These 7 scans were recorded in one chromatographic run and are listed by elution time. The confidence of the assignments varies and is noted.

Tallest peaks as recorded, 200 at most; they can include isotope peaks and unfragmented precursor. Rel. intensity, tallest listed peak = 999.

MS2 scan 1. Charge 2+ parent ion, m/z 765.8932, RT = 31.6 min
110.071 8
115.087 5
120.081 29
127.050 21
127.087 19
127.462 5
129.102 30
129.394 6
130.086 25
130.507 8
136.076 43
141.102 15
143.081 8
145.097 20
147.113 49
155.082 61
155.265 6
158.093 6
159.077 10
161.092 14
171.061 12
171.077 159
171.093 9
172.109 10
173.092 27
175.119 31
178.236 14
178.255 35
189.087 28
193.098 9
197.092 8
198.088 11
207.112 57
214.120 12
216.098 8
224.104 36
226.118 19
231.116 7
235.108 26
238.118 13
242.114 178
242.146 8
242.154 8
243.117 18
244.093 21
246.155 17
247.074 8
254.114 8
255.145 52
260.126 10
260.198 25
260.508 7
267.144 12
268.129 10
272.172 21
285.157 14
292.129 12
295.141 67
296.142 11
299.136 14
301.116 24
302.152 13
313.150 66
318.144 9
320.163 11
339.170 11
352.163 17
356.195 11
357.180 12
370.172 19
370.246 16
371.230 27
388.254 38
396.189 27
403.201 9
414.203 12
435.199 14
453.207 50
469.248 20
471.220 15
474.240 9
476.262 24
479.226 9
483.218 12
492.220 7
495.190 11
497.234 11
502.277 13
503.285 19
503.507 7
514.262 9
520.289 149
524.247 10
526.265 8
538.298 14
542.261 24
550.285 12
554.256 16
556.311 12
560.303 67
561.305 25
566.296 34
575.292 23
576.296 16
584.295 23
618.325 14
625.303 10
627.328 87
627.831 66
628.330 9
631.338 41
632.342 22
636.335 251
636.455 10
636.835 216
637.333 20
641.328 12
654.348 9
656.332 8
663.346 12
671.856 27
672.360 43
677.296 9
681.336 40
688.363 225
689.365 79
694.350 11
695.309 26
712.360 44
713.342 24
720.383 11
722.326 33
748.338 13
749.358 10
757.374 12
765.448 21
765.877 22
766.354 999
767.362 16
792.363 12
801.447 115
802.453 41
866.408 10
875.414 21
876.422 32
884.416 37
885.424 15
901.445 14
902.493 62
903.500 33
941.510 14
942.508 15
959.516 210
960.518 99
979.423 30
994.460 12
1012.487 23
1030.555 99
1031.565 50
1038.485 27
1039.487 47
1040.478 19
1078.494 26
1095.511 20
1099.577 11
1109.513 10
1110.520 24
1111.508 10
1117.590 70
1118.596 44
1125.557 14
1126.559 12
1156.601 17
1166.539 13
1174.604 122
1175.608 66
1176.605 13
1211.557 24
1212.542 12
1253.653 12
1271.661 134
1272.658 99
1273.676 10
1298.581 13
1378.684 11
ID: TSAPGSAGTLGAGDQIK
Match confidence: 99%
Molecular formula: C63H107N19O25; Cleavages seen: 15 of 16; Termini: one end was not made by the enzyme
Fragment ions:
127.087: int PG-CO
129.102: y(1)-H2O
130.086: y(1)-NH3
147.113: y(1)
155.082: int PG
159.077: int SA
161.092: a(2)
171.077: b(2)-H2O
189.087: b(2)
198.088: int GSA-H2O
216.098: int GSA
226.118: int APG
242.114: b(3)-H2O
243.117: b(3)-H2O isotope
244.093: int DQ
260.126: b(3)
260.198: y(2)
301.116: int GDQ
313.150: int SAPG
339.170: b(4)-H2O
357.180: b(4)
370.172: int PGSAG
370.246: y(3)-H2O
371.230: y(3)-NH3
388.254: y(3)
396.189: b(5)-H2O
414.203: b(5)
471.220: int PGSAGT
483.218: b(6)-H2O
503.285: y(4)
550.285: y(12)-H2O++
554.256: b(7)-H2O
560.303: y(5)
561.305: y(5) isotope
627.328: y(14)-H2O++
627.831: y(14)-H2O++ isotope
628.330: y(14)-H2O++ 2nd isotope
631.338: y(6)
632.342: y(6) isotope
636.335: y(14)++
636.835: y(14)++ isotope
637.333: y(14)++ 2nd isotope
663.346: y(15)-NH3++
671.856: y(15)++
672.360: y(15)++ isotope
688.363: y(7)
689.365: y(7) isotope
757.374: precursor-NH3++
801.447: y(8)
802.453: y(8) isotope
902.493: y(9)
903.500: y(9) isotope
941.510: y(10)-H2O
942.508: y(10)-H2O isotope
959.516: y(10)
960.518: y(10) isotope
1030.555: y(11)
1031.565: y(11) isotope
1099.577: y(12)-H2O
1117.590: y(12)
1118.596: y(12) isotope
1156.601: y(13)-H2O
1174.604: y(13)
1175.608: y(13) isotope
1176.605: y(13) 2nd isotope
1253.653: y(14)-H2O
1271.661: y(14)
1272.658: y(14) isotope

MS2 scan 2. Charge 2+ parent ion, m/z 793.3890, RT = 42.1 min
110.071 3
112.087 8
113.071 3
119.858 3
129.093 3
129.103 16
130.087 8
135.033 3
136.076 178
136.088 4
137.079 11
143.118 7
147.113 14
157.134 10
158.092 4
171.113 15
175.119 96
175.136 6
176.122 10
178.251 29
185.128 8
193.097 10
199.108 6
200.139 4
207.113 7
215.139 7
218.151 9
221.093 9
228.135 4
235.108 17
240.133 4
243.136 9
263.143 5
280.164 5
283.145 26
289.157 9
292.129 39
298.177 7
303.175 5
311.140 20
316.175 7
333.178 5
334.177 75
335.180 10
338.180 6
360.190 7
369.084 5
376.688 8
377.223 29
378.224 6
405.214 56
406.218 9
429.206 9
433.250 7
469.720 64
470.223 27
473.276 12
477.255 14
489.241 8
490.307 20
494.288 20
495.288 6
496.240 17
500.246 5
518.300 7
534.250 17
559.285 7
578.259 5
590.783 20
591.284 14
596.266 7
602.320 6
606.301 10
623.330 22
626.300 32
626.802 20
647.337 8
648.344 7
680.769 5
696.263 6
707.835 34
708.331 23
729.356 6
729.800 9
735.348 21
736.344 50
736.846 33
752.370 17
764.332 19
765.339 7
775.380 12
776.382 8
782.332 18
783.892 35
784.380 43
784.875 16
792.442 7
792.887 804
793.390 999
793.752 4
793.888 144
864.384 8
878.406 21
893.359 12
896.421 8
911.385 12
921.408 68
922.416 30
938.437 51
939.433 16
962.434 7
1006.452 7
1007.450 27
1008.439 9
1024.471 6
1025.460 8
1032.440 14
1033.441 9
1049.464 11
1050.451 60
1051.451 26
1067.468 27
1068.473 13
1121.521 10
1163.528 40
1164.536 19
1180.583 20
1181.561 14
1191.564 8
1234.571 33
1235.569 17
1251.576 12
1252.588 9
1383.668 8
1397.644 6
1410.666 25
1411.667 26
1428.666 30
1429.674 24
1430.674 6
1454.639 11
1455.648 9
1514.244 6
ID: LGYALEGEEEYRR selected as M+1
Match confidence: 99%
Molecular formula: C69H105N19O24; Cleavages seen: 10 of 12
Fragment ions:
112.087: imm R-NH3
136.076: imm Y
137.079: imm Y isotope
143.118: a(2)
157.134: int AL-CO
158.092: y(1)-NH3
171.113: b(2)
175.119: y(1)
176.122: y(1) isotope
185.128: int AL
193.097: int GY-CO
207.113: int YA-CO
215.139: int LE-CO
221.093: int GY
235.108: int YA
243.136: int LE
292.129: int GYA
334.177: b(3)
335.180: b(3) isotope
405.214: b(4)
406.218: b(4) isotope
469.720: y(7)++
470.223: y(7)++ isotope
477.255: y(3)-NH3
490.307: a(5)
494.288: y(3)
495.288: y(3) isotope
518.300: b(5)
534.250: y(8)++
578.259: int EEYR
590.783: y(9)++
591.284: y(9)++ isotope
606.301: y(4)-NH3
623.330: y(4)
626.300: y(10)++
626.802: y(10)++ isotope
647.337: b(6)
648.344: b(6) isotope
707.835: y(11)++
708.331: y(11)++ isotope
735.348: y(5)-NH3
736.344: y(12)++
736.846: y(12)++ isotope
752.370: y(5)
783.892: precursor-H2O++
784.380: precursor-NH3++
784.875: precursor-NH3++ isotope
792.887: precursor++
793.390: precursor++ isotope
793.888: precursor++ 2nd isotope
864.384: y(6)-NH3
921.408: y(7)-NH3
922.416: y(7)-NH3 isotope
938.437: y(7)
939.433: y(7) isotope
962.434: b(9)
1049.464: y(8)-H2O
1050.451: y(8)-NH3
1051.451: y(8)-NH3 isotope
1067.468: y(8)
1068.473: y(8) isotope
1163.528: y(9)-NH3
1164.536: y(9)-NH3 isotope
1180.583: y(9)
1234.571: y(10)-NH3
1235.569: y(10)-NH3 isotope
1251.576: y(10)
1252.588: y(10) isotope
1397.644: y(11)-NH3
1410.666: b(12)
1411.667: b(12) isotope
1454.639: y(12)-NH3
1455.648: y(12)-NH3 isotope

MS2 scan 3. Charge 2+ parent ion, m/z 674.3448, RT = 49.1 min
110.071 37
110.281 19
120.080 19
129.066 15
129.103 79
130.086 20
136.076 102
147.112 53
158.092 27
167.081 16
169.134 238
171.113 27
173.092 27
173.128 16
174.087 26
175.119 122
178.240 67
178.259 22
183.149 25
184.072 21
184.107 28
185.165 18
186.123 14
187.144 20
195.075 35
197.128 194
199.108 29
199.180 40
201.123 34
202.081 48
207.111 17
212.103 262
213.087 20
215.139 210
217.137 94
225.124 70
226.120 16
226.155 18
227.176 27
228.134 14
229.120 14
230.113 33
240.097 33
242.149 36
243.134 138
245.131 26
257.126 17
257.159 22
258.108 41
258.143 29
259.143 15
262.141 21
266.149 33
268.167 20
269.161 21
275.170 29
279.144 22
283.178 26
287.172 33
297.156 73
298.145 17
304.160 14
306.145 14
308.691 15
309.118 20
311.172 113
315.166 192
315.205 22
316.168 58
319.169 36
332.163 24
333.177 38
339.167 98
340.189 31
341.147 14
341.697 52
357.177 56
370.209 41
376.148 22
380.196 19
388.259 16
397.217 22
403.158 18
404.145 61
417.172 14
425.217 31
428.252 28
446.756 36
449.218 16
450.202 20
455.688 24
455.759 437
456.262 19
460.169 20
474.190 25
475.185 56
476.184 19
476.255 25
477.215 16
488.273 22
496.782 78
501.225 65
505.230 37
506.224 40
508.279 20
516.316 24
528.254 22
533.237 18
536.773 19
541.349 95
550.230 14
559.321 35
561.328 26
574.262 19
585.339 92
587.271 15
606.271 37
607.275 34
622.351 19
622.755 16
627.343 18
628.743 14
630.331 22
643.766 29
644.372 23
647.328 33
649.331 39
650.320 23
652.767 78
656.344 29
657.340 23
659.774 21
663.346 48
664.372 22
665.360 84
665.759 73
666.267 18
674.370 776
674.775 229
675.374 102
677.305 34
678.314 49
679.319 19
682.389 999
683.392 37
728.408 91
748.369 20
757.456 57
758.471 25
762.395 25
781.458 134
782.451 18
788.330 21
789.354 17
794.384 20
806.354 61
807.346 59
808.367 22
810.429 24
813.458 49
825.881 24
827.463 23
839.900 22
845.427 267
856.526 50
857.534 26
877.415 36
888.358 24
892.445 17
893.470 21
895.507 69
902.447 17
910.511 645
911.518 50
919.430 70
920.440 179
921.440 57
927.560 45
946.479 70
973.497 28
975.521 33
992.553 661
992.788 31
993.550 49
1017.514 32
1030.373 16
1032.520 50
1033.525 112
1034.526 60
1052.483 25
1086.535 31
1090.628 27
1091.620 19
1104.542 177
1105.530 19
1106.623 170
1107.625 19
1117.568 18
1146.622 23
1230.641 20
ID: NSLIIEATGDADK selected as M+1
Match confidence: 90%
Molecular formula: C56H95N15O23; Cleavages seen: 10 of 12
Fragment ions:
129.103: y(1)-H2O
130.086: y(1)-NH3
147.112: y(1)
174.087: a(2)
184.072: b(2)-H2O
202.081: b(2)
262.141: y(2)
287.172: a(3)
297.156: b(3)-H2O
298.145: b(3)-NH3
315.166: b(3)
316.168: b(3) isotope
333.177: y(3)
428.252: b(4)
505.230: y(5)
606.271: y(6)
607.275: y(6) isotope
677.305: y(7)
678.314: y(7) isotope
679.319: y(7) 2nd isotope
788.330: y(8)-H2O
806.354: y(8)
919.430: y(9)
920.440: y(9) isotope
921.440: y(9) 2nd isotope
1032.520: y(10)
1033.525: y(10) isotope
1034.526: y(10) 2nd isotope

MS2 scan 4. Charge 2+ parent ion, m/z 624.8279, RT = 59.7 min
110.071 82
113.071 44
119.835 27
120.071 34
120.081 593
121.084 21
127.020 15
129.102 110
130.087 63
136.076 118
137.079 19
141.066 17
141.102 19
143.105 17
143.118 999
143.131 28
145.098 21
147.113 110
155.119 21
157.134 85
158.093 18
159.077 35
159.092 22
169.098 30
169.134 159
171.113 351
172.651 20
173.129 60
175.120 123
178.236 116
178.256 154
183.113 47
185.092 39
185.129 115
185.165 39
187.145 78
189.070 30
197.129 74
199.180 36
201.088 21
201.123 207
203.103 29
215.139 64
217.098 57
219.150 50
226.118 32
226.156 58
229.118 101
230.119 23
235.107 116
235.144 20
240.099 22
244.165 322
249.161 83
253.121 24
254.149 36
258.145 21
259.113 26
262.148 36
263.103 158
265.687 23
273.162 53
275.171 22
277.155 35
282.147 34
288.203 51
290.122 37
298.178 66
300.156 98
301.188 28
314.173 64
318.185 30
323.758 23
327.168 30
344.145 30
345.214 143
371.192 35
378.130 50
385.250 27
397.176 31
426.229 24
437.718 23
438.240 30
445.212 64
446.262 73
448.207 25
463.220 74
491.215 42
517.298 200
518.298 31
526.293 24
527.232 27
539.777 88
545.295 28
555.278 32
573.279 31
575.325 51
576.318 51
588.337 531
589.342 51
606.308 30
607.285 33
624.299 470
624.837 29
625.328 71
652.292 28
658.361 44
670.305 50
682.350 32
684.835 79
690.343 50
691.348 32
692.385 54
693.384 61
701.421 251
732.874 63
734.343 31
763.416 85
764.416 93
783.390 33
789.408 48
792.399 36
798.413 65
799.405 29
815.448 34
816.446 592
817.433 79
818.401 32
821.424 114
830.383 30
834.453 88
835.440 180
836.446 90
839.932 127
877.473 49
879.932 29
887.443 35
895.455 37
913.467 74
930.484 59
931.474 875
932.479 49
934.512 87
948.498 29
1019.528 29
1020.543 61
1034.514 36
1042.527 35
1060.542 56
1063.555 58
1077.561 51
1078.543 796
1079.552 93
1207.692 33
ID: AVFDN(deam)LAATTPK
Match confidence: 99%
Molecular formula: C56H89N13O19; Cleavages seen: 10 of 11
Fragment ions:
120.081: imm F
121.084: imm F isotope
129.102: y(1)-H2O
130.087: y(1)-NH3
143.118: a(2)
147.113: y(1)
157.134: int LA-CO
171.113: b(2)
185.092: int TT-H2O
185.129: int LA
201.123: int N(deam)L-CO
203.103: int TT
226.156: y(2)-H2O
229.118: int N(deam)L
230.119: int N(deam)L isotope
235.107: int FD-CO
244.165: y(2)
263.103: int FD
300.156: int N(deam)LA
318.185: b(3)
344.145: int DN(deam)L
345.214: y(3)
371.192: int N(deam)LAA
378.130: int FDN(deam)
446.262: y(4)
491.215: int FDN(deam)L
517.298: y(5)
518.298: y(5) isotope
539.777: y(10)++
588.337: y(6)
589.342: y(6) isotope
701.421: y(7)
816.446: y(8)
913.467: y(9)-H2O
931.474: y(9)
932.479: y(9) isotope
1060.542: y(10)-H2O
1078.543: y(10)
1079.552: y(10) isotope

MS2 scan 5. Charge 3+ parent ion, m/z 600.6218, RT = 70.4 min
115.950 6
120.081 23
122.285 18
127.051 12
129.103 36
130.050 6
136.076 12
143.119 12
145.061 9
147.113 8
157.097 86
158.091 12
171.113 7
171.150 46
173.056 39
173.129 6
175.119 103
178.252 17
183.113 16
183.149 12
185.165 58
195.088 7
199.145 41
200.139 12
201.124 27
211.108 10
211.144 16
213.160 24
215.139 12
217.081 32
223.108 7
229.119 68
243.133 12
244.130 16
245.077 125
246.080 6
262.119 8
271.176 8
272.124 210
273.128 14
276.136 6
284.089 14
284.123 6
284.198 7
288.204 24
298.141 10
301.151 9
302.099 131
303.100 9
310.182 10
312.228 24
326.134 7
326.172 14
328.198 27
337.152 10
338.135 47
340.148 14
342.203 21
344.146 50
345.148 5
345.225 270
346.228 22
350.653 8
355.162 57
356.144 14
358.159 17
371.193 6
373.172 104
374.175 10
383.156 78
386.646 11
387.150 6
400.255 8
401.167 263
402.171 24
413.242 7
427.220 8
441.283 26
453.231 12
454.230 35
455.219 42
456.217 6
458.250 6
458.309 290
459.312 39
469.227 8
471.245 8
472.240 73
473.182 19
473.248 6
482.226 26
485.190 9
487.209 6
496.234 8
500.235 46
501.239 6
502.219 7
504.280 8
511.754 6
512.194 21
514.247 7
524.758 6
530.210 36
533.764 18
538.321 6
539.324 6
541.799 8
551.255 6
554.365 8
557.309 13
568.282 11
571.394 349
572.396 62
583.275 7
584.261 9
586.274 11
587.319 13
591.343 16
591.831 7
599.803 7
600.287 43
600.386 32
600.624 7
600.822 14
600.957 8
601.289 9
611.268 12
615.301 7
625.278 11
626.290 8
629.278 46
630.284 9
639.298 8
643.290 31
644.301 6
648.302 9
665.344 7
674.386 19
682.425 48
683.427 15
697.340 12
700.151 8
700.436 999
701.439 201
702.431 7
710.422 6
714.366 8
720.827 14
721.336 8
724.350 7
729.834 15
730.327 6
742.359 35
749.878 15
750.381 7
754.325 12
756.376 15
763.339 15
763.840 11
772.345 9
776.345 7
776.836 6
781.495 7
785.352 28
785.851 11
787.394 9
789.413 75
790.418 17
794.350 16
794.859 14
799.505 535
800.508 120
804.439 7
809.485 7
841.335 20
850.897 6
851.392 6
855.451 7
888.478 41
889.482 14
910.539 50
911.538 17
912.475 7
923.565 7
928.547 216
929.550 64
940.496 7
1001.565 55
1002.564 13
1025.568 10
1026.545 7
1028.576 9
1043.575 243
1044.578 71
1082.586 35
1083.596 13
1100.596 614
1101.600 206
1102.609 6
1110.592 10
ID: unknown

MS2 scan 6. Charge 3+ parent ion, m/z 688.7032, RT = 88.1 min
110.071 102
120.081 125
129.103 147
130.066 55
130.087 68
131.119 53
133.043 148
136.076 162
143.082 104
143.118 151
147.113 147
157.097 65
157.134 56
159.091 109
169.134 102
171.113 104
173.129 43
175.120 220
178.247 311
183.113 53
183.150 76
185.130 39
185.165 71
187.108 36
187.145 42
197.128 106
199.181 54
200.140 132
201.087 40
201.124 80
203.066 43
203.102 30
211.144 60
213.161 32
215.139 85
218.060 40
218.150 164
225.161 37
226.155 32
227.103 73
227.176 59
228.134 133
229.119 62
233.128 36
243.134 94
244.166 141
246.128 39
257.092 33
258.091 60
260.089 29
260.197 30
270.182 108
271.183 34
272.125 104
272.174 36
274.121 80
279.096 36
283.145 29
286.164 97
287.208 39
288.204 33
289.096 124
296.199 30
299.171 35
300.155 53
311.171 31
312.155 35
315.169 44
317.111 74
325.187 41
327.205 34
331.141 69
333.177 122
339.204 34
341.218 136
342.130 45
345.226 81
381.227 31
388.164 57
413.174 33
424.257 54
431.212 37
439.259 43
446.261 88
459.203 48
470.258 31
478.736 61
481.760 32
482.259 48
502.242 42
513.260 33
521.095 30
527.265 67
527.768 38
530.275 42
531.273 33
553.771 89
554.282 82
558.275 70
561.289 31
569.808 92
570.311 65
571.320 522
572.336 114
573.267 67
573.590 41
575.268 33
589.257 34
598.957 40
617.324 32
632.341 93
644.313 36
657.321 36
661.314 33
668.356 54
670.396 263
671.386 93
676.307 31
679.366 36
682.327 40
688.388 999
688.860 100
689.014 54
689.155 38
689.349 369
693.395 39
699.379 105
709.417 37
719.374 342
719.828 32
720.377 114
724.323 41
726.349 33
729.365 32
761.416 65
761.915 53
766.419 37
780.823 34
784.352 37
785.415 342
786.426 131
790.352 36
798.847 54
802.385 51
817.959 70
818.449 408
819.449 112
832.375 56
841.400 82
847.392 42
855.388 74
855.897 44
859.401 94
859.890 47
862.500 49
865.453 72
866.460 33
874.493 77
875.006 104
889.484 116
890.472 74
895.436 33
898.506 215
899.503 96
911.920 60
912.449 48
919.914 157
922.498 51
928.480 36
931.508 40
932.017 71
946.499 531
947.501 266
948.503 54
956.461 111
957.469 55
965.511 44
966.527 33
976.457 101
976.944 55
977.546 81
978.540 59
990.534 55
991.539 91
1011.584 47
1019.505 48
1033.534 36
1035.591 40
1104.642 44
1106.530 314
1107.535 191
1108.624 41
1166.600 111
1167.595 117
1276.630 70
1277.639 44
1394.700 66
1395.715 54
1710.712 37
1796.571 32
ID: SDNLLRPC(cam)PLIDVPEGLR
Match confidence: 99%
Molecular formula: C89H150N26O28S; Cleavages seen: 14 of 17; Termini: one end was not made by the enzyme
Fragment ions:
133.043: imm C(cam)
175.120: y(1)
203.066: b(2)
286.164: y(5)++
288.204: y(2)
300.155: int EGL
312.155: int DVP
317.111: b(3)
341.218: int NLL
345.226: y(3)
413.174: b(4)-NH3
439.259: int PLID
478.736: b(8)++
527.265: b(9)++
527.768: b(9)++ isotope
571.320: y(5)
670.396: y(6)
671.386: a(6)
699.379: b(6)
761.416: y(13)++
761.915: y(13)++ isotope
785.415: y(7)
817.959: y(14)++
874.493: y(15)++
898.506: y(8)
899.503: y(8) isotope
956.461: b(8)
957.469: b(8) isotope
1011.584: y(9)
1108.624: y(10)
1166.600: b(10)
1167.595: b(10) isotope
1394.700: b(12)
1395.715: b(12) isotope

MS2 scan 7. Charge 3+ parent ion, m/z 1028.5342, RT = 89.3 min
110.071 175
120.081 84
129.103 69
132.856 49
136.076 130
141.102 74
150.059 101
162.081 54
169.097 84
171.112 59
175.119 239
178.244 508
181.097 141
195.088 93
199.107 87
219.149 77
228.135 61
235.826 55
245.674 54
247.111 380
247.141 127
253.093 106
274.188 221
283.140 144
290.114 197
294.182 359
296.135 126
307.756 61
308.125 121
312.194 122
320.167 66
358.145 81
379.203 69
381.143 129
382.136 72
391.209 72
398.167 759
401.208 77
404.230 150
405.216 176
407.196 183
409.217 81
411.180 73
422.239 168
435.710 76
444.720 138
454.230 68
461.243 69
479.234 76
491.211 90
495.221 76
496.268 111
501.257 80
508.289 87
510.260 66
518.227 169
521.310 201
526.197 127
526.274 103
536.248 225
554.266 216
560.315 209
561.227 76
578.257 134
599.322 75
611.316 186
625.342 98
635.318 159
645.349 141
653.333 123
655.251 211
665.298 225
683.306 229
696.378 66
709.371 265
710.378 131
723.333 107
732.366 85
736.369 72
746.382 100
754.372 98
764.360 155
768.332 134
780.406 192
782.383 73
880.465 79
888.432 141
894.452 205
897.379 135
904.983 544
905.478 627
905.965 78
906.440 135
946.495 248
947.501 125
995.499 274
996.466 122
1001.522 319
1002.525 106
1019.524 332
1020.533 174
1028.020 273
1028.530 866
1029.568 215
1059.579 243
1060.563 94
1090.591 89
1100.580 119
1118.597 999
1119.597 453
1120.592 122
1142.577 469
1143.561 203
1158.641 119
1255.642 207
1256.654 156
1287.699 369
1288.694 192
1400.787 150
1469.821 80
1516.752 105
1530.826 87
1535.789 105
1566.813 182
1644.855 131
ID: GHTIVHSSSLVPANDPTLLFTNAGMVQFK selected as M+2
Match confidence: 75%
Alternatives: GHTIVHSSSLVPAN(deam)DPTLLFTNAGMVQFK selected as M+1, probability 25%
A deamidated peptide is hard to tell from a heavier isotope of the unmodified one.
Fragment ions (best match):
110.071: imm H
120.081: imm F
129.103: y(1)-H2O
195.088: b(2)
283.140: int PAN
294.182: y(2)
296.135: b(3)
312.194: int PTL
391.209: b(4)-H2O
398.167: int PAND
401.208: b(8)-H2O++
404.230: y(3)-H2O
405.216: y(3)-NH3
409.217: b(4)
422.239: y(3)
444.720: b(9)-H2O++
495.221: int PANDP
501.257: b(10)-H2O++
508.289: b(5)
510.260: b(10)++
521.310: y(4)
599.322: b(12)-H2O++
635.318: y(5)-NH3
645.349: b(6)
709.371: y(6)
710.378: y(6) isotope
780.406: y(7)
888.432: b(9)-H2O
894.452: y(8)
906.440: b(9)
995.499: y(9)
1001.522: b(10)-H2O
1002.525: b(10)-H2O isotope
1019.524: b(10)
1020.533: b(10) isotope
1100.580: b(11)-H2O
1118.597: b(11)
1119.597: b(11) isotope
1120.592: b(11) 2nd isotope
1142.577: y(10)
1255.642: y(11)
1256.654: y(11) isotope
1566.813: y(14)

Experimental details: The sample analysed here came from Moorella thermoacetica ATCC 39073. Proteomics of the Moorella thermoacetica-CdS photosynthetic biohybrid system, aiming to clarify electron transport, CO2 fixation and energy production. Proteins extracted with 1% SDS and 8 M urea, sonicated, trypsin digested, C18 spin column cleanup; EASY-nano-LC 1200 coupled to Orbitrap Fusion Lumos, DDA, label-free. Sample conditions: strain: ATCC 39073. The protease used was trypsin. Fragmentation by HCD; spectra measured on Orbitrap Fusion Lumos.